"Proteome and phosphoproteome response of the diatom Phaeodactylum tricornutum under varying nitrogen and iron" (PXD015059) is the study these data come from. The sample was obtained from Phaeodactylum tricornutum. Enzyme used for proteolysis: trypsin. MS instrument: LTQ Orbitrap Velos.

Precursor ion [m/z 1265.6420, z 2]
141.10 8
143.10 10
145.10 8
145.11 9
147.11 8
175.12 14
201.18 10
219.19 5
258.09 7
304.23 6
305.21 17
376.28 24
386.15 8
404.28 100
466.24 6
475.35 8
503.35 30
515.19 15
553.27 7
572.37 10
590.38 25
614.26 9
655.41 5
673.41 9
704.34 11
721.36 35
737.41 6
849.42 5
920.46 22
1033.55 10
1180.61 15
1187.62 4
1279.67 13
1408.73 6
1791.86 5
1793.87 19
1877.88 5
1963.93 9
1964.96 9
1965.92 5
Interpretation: [iTRAQ8plex]-VVSM[Oxidation]PC[Carbamidomethyl]QEVFLAQPASYQR
Posterior probability: 0.99
Modifications: an iTRAQ 8-plex tag on the N-terminus, oxidation on M4 and carbamidomethylation on C6; Chemical formula: C104[13C]7H176N29[15N]O33S2; Intensity explained: 80%; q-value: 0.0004; Taxon: Phaeodactylum tricornutum; Neutral mass: 2529.269 Da
Interpreted peaks: 175.12 = y1, 258.09 = PC[Carbamidomethyl] internal, 305.21 = cleaved tag, 376.28 = a1, 386.15 = PC[Carbamidomethyl]Q internal, 404.28 = b1, 466.24 = y3, 475.35 = a2, 503.35 = b2, 515.19 = PC[Carbamidomethyl]QE internal, 553.27 = y4, 572.37 = b3-H2O, 590.38 = b3, 614.26 = PC[Carbamidomethyl]QEV internal, 704.34 = y6-NH3, 721.36 = y6, 737.41 = b4, 849.42 = y7, 920.46 = y8, 1033.55 = y9, 1180.61 = y10, 1279.67 = y11, 1408.73 = y12, 1793.87 = y15, 1963.93 = y17-CH4SO